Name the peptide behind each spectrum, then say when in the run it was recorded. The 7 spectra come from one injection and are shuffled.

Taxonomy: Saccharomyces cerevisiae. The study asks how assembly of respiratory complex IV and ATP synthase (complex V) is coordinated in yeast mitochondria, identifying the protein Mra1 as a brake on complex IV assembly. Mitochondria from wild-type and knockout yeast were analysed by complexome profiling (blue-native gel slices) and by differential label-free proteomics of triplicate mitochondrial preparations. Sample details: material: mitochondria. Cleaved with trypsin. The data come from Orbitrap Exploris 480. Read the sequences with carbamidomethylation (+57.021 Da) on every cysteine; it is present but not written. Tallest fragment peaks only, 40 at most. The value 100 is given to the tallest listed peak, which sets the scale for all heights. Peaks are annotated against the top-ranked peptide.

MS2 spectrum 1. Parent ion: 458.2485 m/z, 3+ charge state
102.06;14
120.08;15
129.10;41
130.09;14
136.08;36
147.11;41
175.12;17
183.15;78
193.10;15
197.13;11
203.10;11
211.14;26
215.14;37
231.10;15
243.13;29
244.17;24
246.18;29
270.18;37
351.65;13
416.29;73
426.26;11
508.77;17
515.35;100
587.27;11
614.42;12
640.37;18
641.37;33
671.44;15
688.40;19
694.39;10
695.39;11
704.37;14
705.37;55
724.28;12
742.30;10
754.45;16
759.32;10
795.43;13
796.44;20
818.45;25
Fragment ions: 147.11 (y1); 246.18 (y2); 416.29 (y4); 515.35 (y5); 614.42 (y6); 671.44 (y7); 243.13 (b2); 587.27 (b5); 759.32 (b7); 129.10 (y1-H2O); 130.09 (y1-NH3); 742.30 (b7-NH3); 215.14 (a2); 270.18 (internal VGL); 102.06 (immonium E)
Best candidate: LETENDGVVGLVK [0.99]
Elution time: 87.5 minutes

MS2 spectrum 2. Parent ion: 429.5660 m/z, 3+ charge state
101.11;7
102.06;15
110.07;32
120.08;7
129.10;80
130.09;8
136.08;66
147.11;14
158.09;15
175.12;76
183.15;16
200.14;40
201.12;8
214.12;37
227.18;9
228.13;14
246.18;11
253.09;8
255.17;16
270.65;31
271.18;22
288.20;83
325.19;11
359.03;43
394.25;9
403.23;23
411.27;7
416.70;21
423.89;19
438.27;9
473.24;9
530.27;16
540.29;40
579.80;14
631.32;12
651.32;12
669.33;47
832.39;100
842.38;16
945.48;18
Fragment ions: 175.12 (y1); 288.20 (y2); 403.23 (y3); 540.29 (y4); 270.65 (y4^2); 669.33 (y5); 832.39 (y6); 416.70 (y6^2); 945.48 (y7); 473.24 (y7^2); 530.27 (y8^2); 579.80 (y9^2); 158.09 (y1-NH3); 271.18 (y2-NH3); 651.32 (y5-H2O); 325.19 (b3-NH3); 438.27 (b4-NH3); 101.11 (a1); 423.89 (precursor-NH3^3); 200.14 (internal NI-CO); 214.12 (internal VN); 228.13 (internal NI); 253.09 (internal HD); 102.06 (immonium E); 110.07 (immonium H); 136.08 (immonium Y)
Best candidate: KVNIYEHDLR [0.99]
Elution time: 56.7 minutes

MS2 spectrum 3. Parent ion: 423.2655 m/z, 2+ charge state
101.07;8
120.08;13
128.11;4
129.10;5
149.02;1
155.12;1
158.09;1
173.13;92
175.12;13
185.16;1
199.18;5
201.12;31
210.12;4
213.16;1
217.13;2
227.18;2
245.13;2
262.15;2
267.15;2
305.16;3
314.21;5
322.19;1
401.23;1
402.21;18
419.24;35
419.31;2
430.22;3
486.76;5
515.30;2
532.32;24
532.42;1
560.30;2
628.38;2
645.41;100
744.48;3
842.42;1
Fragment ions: 175.12 (y1); 322.19 (y2); 419.24 (y3); 532.32 (y4); 645.41 (y5); 744.48 (y6); 201.12 (b2); 314.21 (b3); 158.09 (y1-NH3); 305.16 (y2-NH3); 401.23 (y3-H2O); 402.21 (y3-NH3); 515.30 (y4-NH3); 628.38 (y5-NH3); 173.13 (a2); 185.16 (internal VL-CO); 199.18 (internal LL-CO); 213.16 (internal VL); 217.13 (internal PF-CO); 227.18 (internal LL); 245.13 (internal PF); 120.08 (immonium F)
Best candidate: TVLLPFR [0.99]
Elution time: 103.0 minutes

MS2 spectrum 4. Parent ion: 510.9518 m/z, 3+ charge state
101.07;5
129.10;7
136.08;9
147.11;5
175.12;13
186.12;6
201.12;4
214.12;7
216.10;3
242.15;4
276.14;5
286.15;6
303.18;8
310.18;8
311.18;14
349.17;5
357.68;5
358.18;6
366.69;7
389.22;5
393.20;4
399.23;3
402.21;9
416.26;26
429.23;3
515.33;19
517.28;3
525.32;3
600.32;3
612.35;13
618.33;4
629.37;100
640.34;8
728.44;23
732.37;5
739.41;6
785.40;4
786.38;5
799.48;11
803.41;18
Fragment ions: 175.12 (y1); 303.18 (y2); 416.26 (y3); 515.33 (y4); 629.37 (y5); 728.44 (y6); 799.48 (y7); 276.14 (b2); 389.22 (b3); 517.28 (b4); 618.33 (b5); 732.37 (b6); 366.69 (b6^2); 803.41 (b7); 402.21 (b7^2); 286.15 (y2-NH3); 399.23 (y3-NH3); 612.35 (y5-NH3); 600.32 (b5-H2O); 357.68 (b6-H2O^2); 358.18 (b6-NH3^2); 739.41 (b7-CH4SO); 785.40 (b7-H2O); 786.38 (b7-NH3); 393.20 (b7-H2O^2); 186.12 (internal VN-CO); 214.12 (internal VN); 216.10 (internal TN); 242.15 (internal IQ); 101.07 (immonium Q)
Best candidate: M[Oxidation]KIQTNAVNVLQR [0.98]
Elution time: 70.1 minutes

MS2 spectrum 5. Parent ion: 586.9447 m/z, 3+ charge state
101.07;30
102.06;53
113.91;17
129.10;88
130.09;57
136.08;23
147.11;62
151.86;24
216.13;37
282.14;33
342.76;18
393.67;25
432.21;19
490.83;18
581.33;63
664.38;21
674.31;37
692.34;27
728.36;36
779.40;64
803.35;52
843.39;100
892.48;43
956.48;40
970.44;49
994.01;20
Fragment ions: 147.11 (y1); 581.33 (y5); 728.36 (y6); 843.39 (y7); 956.48 (y8); 216.13 (b2); 432.21 (b4); 674.31 (b6); 803.35 (b7); 129.10 (y1-H2O); 130.09 (y1-NH3); 892.48 (y8-CH4SO); 393.67 (b7-NH3^2); 101.07 (immonium Q); 102.06 (immonium E); 136.08 (immonium Y)
Best candidate: SKESNQELDM[Oxidation]GTYIK [0.99]
Elution time: 60.4 minutes

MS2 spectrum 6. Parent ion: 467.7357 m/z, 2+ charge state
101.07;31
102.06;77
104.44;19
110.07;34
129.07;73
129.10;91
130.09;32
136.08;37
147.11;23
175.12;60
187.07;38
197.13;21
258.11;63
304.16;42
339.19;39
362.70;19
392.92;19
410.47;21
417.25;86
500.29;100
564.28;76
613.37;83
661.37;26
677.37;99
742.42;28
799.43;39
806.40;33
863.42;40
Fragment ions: 175.12 (y1); 304.16 (y2); 417.25 (y3); 564.28 (y4); 677.37 (y5); 339.19 (y5^2); 806.40 (y6); 863.42 (y7); 129.07 (b2); 258.11 (b3); 500.29 (y4-CH4SO); 613.37 (y5-CH4SO); 742.42 (y6-CH4SO); 799.43 (y7-CH4SO); 101.07 (a2); 187.07 (internal GE); 102.06 (immonium E)
Best candidate: AGELM[Oxidation]IER [0.99]
Elution time: 58.0 minutes

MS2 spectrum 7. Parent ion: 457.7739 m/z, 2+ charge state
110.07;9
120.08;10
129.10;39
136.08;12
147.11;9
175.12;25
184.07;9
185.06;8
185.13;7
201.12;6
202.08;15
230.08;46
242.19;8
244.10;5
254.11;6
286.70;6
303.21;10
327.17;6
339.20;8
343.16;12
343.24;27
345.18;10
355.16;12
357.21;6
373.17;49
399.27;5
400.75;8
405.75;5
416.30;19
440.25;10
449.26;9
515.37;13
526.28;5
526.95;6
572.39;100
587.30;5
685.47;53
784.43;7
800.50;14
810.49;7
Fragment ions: 175.12 (y1); 303.21 (y2); 416.30 (y3); 515.37 (y4); 572.39 (y5); 286.70 (y5^2); 685.47 (y6); 343.24 (y6^2); 800.50 (y7); 400.75 (y7^2); 230.08 (b2); 343.16 (b3); 399.27 (y3-NH3); 202.08 (a2); 449.26 (precursor-NH3^2); 242.19 (internal LK)
Best candidate: NDLGVLKR [0.99]
Elution time: 54.3 minutes